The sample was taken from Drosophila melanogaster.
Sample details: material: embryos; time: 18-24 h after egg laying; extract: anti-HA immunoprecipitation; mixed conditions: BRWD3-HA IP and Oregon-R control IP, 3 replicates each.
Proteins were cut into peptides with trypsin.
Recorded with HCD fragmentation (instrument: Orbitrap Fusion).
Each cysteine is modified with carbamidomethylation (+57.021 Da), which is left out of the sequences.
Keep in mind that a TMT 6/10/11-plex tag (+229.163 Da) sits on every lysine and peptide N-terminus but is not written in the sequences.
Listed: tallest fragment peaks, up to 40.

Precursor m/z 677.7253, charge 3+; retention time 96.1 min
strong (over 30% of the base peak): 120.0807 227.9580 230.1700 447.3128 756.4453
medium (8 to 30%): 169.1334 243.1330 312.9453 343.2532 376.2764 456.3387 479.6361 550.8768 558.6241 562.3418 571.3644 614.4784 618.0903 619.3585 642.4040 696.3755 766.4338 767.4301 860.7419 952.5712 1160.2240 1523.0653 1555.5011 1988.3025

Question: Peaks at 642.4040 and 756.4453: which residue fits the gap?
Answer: Delta = 114.0413; match: asparagine (N) (residue mass 114.0429).

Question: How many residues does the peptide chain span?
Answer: Peptide length = 15 residues.

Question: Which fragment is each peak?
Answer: {"376.2764": "y1 +K", "447.3128": "y2 +A", "562.3418": "y3 +N(deam)", "619.3585": "y4 +G", "766.4338": "y5 +F", "343.2532": "b1 +I", "456.3387": "b2 +L", "571.3644": "b3 +D", "642.4040": "b4 +A", "756.4453": "b5 +N", "952.5712": "b7 +PV", "243.1330": "internal-LE", "120.0807": "imm(F)", "230.1700": "cleaved tag"}

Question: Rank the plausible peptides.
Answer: ILDANPVLEAFGN(deam)AK
How sure: 99%